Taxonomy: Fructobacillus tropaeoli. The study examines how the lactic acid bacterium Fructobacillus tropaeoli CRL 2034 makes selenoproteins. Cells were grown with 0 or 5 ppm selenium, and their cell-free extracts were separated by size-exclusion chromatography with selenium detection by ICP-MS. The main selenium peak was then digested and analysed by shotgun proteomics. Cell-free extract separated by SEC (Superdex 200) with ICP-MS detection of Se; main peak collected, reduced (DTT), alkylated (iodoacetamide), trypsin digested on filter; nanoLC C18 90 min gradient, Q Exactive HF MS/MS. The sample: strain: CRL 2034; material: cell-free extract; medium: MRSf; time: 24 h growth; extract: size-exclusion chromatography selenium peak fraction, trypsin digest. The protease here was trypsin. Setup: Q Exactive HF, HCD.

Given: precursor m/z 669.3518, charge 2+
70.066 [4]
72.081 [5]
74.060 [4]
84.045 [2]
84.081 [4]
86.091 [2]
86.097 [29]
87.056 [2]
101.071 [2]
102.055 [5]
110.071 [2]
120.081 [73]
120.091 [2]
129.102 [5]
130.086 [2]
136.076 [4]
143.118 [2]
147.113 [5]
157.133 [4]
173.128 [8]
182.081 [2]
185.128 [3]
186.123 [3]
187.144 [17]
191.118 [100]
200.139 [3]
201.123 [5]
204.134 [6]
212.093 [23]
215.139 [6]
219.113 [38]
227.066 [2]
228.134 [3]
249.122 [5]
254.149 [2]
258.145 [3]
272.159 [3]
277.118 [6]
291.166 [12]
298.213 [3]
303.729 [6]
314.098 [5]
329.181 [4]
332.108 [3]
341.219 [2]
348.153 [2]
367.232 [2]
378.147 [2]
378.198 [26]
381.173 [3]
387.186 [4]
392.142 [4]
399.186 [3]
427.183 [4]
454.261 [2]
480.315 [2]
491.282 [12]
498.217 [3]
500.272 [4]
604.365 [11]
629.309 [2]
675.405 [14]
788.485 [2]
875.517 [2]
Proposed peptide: AFEDSLALLSSGK
How sure: very high, 99%
Mods: none; Mass error: +1.2 ppm; Matched intensity: 76%; Measured neutral mass: 1336.689 Da; Termini: one end was not made by the enzyme; Order not shown by the fragments: A1-F2
Fragment annotation:
84.045  Imm-E-H2O
84.081  Imm-K-NH3
86.097  Imm-L/I
102.055  Imm-E
120.081  Imm-F
129.102  y1-H2O
130.086  y1-NH3
147.113  y1
157.133  internal LA-CO
173.128  internal SL-CO
185.128  internal LA
186.123  y2-H2O
191.118  a2
201.123  internal SL
204.134  y2
219.113  b2
249.122  internal FE-CO
254.149  internal SLA-H2O
272.159  internal SLA
277.118  internal FE
291.166  y3
298.213  internal LAL
314.098  internal EDS-H2O
332.108  internal EDS
348.153  b3
378.198  y4
387.186  internal DSLA
392.142  internal FED
491.282  y5
604.365  y6
675.405  y7
788.485  y8
875.517  y9